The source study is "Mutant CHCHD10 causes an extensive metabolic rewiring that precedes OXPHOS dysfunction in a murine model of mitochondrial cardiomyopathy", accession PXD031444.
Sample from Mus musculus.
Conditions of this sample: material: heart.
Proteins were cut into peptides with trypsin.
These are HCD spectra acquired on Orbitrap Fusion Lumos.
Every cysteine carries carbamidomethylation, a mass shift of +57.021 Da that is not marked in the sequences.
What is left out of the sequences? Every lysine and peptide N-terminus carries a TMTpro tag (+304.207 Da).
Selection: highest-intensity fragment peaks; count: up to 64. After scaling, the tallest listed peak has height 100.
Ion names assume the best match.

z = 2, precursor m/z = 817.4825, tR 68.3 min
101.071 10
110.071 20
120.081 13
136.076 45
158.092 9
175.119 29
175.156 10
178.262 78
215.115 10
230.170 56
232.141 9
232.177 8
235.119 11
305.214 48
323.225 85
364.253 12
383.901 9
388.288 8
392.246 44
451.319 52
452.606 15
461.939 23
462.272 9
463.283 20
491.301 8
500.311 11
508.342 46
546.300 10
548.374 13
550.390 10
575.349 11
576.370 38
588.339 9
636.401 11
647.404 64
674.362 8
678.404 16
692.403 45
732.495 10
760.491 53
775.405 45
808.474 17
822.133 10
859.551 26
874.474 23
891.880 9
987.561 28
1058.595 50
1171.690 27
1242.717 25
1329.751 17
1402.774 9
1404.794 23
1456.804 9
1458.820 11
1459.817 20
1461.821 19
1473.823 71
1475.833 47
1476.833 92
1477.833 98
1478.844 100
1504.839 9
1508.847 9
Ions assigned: 175.119 y1 +R, 232.141 y2 +G, 546.300 y6, 674.362 y8 +GA, 775.405 y9 +T, 874.474 y10 +V, 987.561 y11 +L, 1058.595 y12 +A, 1171.690 y13 +L, 1242.717 y14 +A, 392.246 b1 +S, 463.283 b2 +A, 576.370 b3 +L, 647.404 b4 +A, 760.491 b5 +L, 859.551 b6 +V, 158.092 y1-NH3, 215.115 y2-NH3, 364.253 a1, 548.374 a3, 732.495 a5, 808.474 precursor-H2O++, 305.214 intact tag
Plausible peptides:
1) SALALVTGAGSGIGR: firm
Mods: only the fixed ones | Chemical formula: C64[13C]7H125N19[15N]2O22 | Precursor mass error: +1.3 ppm | Explained intensity: 35% | Bond coverage: 10 of 14 | From protein: (3R)-3-hydroxyacyl-CoA dehydrogenase (Hsd17b8, P50171) | Protein positions: 9-23 | Precursor neutral mass: 1632.950 Da | Order not fixed by the main ion series: G8-A9, G10-I13